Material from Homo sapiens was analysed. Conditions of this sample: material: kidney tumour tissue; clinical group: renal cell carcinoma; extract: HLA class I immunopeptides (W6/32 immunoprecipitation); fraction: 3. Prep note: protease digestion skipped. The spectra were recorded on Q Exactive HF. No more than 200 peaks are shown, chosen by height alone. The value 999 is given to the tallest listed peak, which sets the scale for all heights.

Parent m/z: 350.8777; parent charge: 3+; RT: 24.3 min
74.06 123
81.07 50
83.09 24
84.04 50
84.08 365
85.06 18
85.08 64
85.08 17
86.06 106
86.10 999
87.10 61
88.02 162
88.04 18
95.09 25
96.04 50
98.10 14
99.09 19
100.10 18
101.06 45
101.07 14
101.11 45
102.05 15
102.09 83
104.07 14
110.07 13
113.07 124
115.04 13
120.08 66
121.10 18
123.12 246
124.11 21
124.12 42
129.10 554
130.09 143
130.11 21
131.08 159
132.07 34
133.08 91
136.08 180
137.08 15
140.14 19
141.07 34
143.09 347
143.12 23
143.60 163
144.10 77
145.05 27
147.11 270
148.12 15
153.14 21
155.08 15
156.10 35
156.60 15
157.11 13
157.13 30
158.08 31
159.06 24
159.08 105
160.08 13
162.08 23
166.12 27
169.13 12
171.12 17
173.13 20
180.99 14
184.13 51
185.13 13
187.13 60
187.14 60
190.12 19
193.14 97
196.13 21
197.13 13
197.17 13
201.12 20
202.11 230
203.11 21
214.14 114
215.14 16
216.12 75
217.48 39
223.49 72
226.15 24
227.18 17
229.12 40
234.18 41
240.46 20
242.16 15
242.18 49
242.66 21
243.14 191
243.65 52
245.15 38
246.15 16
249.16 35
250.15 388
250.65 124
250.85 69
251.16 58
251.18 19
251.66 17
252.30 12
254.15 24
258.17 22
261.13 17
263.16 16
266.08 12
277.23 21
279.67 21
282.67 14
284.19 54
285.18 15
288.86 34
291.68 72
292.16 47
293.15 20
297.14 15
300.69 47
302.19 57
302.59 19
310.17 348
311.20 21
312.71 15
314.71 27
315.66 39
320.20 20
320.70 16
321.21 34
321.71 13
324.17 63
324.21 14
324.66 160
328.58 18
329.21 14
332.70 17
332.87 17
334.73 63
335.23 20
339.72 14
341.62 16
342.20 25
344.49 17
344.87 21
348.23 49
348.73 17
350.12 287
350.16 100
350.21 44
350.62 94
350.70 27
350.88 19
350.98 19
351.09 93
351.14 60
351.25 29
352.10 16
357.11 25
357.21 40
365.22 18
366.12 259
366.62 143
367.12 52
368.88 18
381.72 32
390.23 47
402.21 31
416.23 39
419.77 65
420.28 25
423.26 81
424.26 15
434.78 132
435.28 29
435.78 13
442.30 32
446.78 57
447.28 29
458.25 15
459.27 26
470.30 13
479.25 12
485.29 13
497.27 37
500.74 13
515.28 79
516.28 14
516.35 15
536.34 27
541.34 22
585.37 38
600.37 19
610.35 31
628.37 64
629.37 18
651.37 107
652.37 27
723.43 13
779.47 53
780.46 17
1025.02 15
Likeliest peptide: GTLKDLIYK (firm)
Elemental formula: C49H83N11O14; Monoisotopic mass: 1049.6121 Da; Error: -0.8 ppm; Matched intensity: 37%; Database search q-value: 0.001; Protein match: PX domain-containing protein kinase-like protein (PXK, Q7Z7A4); Organism: Homo sapiens; Neutral mass: 1049.611 Da
Peaks accounted for: y1 2+ at 74.06, K-NH3 immonium at 84.08, K-NH3 immonium 13C at 85.08, L/I immonium at 86.10, L/I immonium 13C at 87.10, D immonium at 88.04, K immonium at 101.11, y1-H2O at 129.10, y1-NH3 at 130.09, y1-H2O 13C at 130.11, a2 at 131.08, Y immonium at 136.08, Y immonium 13C at 137.08, b2-H2O at 141.07, y1 at 147.11, y1 13C at 148.12, b2 at 159.08, b2 13C at 160.08, b3-H2O at 254.15, y2-H2O at 292.16, y2-NH3 at 293.15, y2 at 310.17, internal DLI at 342.20, parent-H2O 3+ at 344.87, parent 3+ at 350.88, internal LKD at 357.21, y6-NH3 2+ at 381.72, y6 2+ at 390.23, y3 at 423.26, y7 2+ at 446.78, y7 2+ 13C at 447.28, internal LKDL at 470.30, b5-H2O at 497.27, b5 at 515.28, y4 at 536.34, a6 at 600.37, b6-H2O at 610.35, b6 at 628.37, b6 13C at 629.37, y5 at 651.37, y5 13C at 652.37, b7-H2O at 723.43, y6 at 779.47